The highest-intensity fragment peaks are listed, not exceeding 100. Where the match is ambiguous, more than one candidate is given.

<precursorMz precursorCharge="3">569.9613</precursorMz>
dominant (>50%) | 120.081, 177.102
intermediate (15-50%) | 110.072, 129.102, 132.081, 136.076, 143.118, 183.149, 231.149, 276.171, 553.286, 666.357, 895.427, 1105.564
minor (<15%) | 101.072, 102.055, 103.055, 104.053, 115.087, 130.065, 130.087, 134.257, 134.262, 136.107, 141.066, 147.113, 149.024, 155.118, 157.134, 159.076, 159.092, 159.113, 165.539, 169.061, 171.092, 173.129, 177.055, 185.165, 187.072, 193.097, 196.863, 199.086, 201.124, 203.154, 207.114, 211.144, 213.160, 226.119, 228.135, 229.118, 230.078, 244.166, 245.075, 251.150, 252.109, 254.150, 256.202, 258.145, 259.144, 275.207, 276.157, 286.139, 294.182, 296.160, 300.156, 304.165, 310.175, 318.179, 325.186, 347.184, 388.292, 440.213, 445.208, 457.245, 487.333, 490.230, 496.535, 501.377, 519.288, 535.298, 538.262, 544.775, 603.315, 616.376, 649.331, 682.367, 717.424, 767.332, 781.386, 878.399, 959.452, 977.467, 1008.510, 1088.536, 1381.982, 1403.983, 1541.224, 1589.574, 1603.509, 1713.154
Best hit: [Carbamidomethyl]-FVEGLPINDFSREK (prob. 0.75)
Neutral mass: 1706.862 Da
Annotation: immonium E (102.06) | immonium F (120.08) | y1-18 (129.10) | y1-17 (130.09) | y1 (147.11) | internal EG-28 (159.08) | internal EG-18 (169.06) | a1 (177.10) | internal LP-28 (183.15) | internal EG (187.07) | internal VE-28 (201.12) | internal LP (211.14) | internal IN (228.14) | internal VE (229.12) | internal ND (230.08) | y2-18 (258.15) | y2 (276.16) | a2 (276.17) | internal VEG (286.14) | internal EGL (300.16) | b2 (304.17) | internal PIN (325.19) | internal PIND (440.21) | b4 (490.23) | y4 (519.29) | y9-17^2 (544.78) | y9^2 (553.29) | b5 (603.32) | y5-17 (649.33) | y5 (666.36) | y6 (781.39) | y7-17 (878.40) | y7 (895.43) | y8 (1008.51) | y9-17 (1088.54) | y9 (1105.56)

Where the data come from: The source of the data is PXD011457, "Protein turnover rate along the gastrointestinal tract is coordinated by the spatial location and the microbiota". organism=Mus musculus. Conditions of this sample: fraction: SAX fraction pH 3. Cleavage enzyme: trypsin. Fragmentation | HCD.